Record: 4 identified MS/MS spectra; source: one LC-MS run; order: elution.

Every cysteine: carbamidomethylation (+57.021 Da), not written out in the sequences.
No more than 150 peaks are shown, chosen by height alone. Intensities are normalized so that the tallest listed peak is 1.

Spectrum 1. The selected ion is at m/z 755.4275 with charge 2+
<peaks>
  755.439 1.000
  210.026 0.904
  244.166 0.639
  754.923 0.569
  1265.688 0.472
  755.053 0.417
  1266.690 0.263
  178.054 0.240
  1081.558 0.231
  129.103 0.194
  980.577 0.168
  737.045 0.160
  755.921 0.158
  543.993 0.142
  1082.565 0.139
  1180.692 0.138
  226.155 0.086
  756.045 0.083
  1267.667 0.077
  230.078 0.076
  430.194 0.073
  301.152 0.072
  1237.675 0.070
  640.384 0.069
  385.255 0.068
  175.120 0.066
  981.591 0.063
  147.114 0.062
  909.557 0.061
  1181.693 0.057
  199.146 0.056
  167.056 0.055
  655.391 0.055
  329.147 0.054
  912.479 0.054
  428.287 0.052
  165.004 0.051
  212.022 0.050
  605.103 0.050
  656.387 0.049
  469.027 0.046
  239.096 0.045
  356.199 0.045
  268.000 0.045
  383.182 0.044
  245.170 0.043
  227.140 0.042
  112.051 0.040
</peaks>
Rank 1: GGDVTVALRPDLAPK selected as M+1
Confidence in the match: high, 99%
Next best: n/a
Molecular formula: C66H113N19O21
Theoretical neutral mass: 1507.8358 Da
Bond coverage: 8 of 14
Annotation: y(1)-H2O = 129.103, y(1) = 147.114, y(2)-H2O = 226.155, y(2)-NH3 = 227.140, b(3) = 230.078, y(2) = 244.166, y(2) 13C = 245.170, a(4) = 301.152, b(4) = 329.147, y(4) = 428.287, b(5) = 430.194, y(12)++ = 640.384, prec++ = 754.923, y(8) = 909.557, y(9) = 980.577, b(11) = 1081.558, b(11) 13C = 1082.565, y(11) = 1180.692, y(11) 13C = 1181.693, b(13) = 1265.688, b(13) 13C = 1266.690

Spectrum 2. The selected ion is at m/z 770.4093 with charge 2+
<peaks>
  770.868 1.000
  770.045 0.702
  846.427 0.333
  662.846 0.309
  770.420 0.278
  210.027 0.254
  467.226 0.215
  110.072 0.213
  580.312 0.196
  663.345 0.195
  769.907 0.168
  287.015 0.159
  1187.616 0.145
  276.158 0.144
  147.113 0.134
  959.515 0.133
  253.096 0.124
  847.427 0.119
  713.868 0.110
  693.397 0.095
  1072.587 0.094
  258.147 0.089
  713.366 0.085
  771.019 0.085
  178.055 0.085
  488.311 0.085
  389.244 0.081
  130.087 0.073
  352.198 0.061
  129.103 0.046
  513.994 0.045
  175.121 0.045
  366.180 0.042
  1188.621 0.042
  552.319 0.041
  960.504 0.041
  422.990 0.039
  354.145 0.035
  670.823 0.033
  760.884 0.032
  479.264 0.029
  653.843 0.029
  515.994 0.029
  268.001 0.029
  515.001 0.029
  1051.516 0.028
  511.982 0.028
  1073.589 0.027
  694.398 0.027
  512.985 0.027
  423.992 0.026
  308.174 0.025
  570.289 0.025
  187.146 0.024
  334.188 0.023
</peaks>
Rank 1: ITHDLIGEGDVIEK selected as M+1
Confidence in the match: high, 99%
Next best: n/a
Molecular formula: C67H111N17O24
Theoretical neutral mass: 1537.7988 Da
Bond coverage: 10 of 13
Annotation: Imm-H = 110.072, y(1)-H2O = 129.103, y(1)-NH3 = 130.087, y(1) = 147.113, a(2) = 187.146, int HD = 253.096, y(2)-H2O = 258.147, y(2) = 276.158, b(3)-H2O = 334.188, b(3) = 352.198, int THD = 354.145, int HDL = 366.180, y(3) = 389.244, b(4) = 467.226, int HDLI = 479.264, y(4) = 488.311, a(5) = 552.319, b(5) = 580.312, y(12)-H2O++ = 653.843, y(12)++ = 662.846, y(12)++ 13C = 663.345, b(6) = 693.397, b(6) 13C = 694.398, y(13)++ = 713.366, y(13)++ 13C = 713.868, prec++ = 769.907, y(8) = 846.427, y(8) 13C = 847.427, y(9) = 959.515, b(10) = 1051.516, y(10) = 1072.587, y(10) 13C = 1073.589, y(11) = 1187.616, y(11) 13C = 1188.621

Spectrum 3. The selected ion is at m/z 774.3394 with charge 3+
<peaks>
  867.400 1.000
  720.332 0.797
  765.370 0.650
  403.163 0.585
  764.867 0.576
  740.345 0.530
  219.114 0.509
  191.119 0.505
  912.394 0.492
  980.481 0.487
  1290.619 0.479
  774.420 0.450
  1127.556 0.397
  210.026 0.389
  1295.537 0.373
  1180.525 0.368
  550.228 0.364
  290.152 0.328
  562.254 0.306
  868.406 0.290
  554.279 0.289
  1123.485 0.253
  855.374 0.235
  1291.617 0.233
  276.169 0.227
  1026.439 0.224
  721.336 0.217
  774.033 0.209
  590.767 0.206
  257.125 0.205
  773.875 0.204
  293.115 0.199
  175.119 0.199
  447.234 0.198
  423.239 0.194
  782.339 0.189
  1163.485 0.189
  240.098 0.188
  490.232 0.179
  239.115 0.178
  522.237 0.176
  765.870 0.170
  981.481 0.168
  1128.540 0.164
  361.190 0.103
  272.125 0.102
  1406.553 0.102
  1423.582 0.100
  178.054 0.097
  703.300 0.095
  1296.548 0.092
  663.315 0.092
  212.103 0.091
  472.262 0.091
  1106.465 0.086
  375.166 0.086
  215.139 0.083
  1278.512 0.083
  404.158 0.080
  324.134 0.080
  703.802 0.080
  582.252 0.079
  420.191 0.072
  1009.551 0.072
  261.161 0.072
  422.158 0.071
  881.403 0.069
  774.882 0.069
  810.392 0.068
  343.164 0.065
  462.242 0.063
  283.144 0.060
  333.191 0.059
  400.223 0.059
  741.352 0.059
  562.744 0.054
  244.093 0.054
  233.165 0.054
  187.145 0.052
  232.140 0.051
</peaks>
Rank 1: AFAAEYEVQDGP(+15.99)NGDGEMFTR selected as M+1
Confidence in the match: fairly high, 90%
Next best: n/a
Molecular formula: C99H142N26O37S
Theoretical neutral mass: 2318.9750 Da
Bond coverage: 14 of 20
Annotation: y(1) = 175.119, a(2) = 191.119, b(2) = 219.114, int AAE = 272.125, y(2) = 276.169, b(3) = 290.152, int VQD = 343.164, b(4) = 361.190, int EYE = 422.158, y(3) = 423.239, b(5) = 490.232, y(4) = 554.279, y(6) = 740.345, y(6) 13C = 741.352, b(7) = 782.339, y(7) = 855.374, b(8) = 881.403, y(8) = 912.394, y(9) = 1026.439

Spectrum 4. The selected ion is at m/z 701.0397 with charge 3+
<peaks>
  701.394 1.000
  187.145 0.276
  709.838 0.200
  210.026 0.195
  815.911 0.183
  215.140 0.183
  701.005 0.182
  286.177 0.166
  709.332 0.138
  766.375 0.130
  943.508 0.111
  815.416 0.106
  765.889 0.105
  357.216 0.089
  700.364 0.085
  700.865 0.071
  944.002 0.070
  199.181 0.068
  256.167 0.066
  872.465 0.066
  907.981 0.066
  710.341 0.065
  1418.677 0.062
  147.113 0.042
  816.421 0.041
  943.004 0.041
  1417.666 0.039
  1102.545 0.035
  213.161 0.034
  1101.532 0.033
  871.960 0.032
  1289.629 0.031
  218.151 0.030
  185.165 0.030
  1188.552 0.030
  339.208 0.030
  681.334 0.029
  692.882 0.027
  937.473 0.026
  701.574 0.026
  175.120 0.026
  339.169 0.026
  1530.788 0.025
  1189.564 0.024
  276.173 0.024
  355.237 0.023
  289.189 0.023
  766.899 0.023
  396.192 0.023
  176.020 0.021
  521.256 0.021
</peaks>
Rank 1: TLAAIVLGATSPDDRAEEAAK selected as M+2
Confidence in the match: high, 99%
Next best: n/a
Molecular formula: C89H151N25O33
Theoretical neutral mass: 2098.0906 Da
Bond coverage: 12 of 20
Annotation: y(1) = 147.113, int IV-CO = 185.165, a(2) = 187.145, int IV = 213.161, b(2) = 215.140, y(2) = 218.151, int LAA = 256.167, b(3) = 286.177, y(3) = 289.189, b(4)-H2O = 339.208, int AAIV = 355.237, b(4) = 357.216, y(14)++ = 709.332, y(14)++ 13C = 709.838, y(14)++ 13C2 = 710.341, y(15)++ = 765.889, y(16)++ = 815.416, y(16)++ 13C = 815.911, y(17)++ = 871.960, y(17)++ 13C = 872.465, y(19)++ = 943.004, y(19)++ 13C = 943.508, y(19)++ 13C2 = 944.002, y(10) = 1101.532, y(11) = 1188.552, y(11) 13C = 1189.564, y(12) = 1289.629, y(14) = 1417.666, y(14) 13C = 1418.677

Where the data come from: The protein sample was treated with trypsin for digestion. Instrument used: Q Exactive.